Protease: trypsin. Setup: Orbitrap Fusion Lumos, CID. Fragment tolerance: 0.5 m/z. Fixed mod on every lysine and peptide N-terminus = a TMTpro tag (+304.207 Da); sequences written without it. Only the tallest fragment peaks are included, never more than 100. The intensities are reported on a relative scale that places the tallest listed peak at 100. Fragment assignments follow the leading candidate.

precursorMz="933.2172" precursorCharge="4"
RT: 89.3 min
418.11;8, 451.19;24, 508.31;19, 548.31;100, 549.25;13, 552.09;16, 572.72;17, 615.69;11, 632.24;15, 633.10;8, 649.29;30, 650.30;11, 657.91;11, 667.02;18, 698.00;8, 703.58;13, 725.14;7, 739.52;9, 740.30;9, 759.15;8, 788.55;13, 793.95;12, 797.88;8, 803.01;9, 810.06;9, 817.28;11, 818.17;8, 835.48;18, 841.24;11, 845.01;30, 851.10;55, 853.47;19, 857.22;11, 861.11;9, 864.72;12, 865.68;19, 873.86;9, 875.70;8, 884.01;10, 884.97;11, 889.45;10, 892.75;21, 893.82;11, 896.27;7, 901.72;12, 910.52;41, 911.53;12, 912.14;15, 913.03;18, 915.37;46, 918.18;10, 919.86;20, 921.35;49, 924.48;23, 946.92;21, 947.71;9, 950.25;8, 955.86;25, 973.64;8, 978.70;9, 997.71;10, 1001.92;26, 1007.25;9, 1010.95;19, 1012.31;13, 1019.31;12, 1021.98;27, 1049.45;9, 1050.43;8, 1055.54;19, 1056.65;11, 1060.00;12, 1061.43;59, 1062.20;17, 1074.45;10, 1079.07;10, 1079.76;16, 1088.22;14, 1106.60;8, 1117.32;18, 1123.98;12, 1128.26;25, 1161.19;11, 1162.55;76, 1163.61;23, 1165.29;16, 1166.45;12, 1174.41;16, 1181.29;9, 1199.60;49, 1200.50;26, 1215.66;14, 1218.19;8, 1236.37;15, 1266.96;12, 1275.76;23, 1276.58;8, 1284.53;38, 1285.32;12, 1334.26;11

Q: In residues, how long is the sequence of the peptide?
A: Number of residues: 28.

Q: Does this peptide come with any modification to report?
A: No, there is none to report.

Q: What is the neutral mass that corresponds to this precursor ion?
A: Taking the proton mass 1.00728 off the m/z and then multiplying by 4 gives 3728.840 Da.

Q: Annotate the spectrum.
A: 451.19 y1+ +K, 548.31 y2+ +P, 649.29 y3+ +T, 1106.60 y7+, 797.88 y11++, 955.86 y14++ +STE, 1128.26 y17++ +ENT, 1236.37 y19++ +SE, 1284.53 y20++ +P, 418.11 b1+ +I, 1162.55 b8+, 910.52 b14++, 1199.60 b19++, 632.24 b3+ or y3-NH3+, 549.25 y2+ isotope, 650.30 y3+ isotope, 1163.61 b8+ isotope

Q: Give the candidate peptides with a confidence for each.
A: ITIADQSEPSEENTSTENFPELQSETPK
P(correct): 99%

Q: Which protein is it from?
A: DNA-directed RNA polymerase II subunit GRINL1A (Polr2m, Q6P6I6), residues 198 to 225.

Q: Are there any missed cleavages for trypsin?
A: Missed sites: 0.